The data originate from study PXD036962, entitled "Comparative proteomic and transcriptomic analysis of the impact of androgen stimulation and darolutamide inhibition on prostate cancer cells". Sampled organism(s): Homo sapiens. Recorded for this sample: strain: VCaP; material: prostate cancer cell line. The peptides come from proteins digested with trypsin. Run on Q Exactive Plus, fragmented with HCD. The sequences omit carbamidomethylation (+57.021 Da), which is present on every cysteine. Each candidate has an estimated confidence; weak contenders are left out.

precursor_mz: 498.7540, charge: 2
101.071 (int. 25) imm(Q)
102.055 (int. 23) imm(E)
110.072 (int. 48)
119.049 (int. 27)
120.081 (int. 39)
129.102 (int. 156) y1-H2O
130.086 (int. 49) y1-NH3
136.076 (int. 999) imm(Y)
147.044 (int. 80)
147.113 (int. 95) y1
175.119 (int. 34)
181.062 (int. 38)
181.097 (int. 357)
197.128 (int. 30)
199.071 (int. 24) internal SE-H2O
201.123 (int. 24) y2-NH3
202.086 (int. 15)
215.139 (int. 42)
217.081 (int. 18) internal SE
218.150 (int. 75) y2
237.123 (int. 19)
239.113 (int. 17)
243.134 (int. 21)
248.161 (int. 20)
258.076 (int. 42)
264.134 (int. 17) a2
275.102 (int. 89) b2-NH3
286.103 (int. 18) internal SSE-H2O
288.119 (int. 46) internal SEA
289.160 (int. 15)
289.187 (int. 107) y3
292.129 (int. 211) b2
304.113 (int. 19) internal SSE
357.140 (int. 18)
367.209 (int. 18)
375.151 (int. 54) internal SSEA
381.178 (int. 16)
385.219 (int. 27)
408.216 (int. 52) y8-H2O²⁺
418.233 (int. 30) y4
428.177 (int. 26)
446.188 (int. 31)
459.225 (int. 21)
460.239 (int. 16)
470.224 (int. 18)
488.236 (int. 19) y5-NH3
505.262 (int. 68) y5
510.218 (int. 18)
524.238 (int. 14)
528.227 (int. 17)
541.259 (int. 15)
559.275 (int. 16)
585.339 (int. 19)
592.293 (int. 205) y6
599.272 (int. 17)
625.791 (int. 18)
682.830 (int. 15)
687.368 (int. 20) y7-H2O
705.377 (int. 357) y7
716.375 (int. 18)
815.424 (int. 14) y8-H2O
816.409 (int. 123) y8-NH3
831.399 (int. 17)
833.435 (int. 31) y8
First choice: YQLSSEAAK 99%
Modifications: none
Share of listed intensity explained: 71%
Source protein: Vacuolar protein sorting-associated protein 45 (VPS45, Q9NRW7)
Position in protein: 177-185
Residues whose order the peaks leave open: none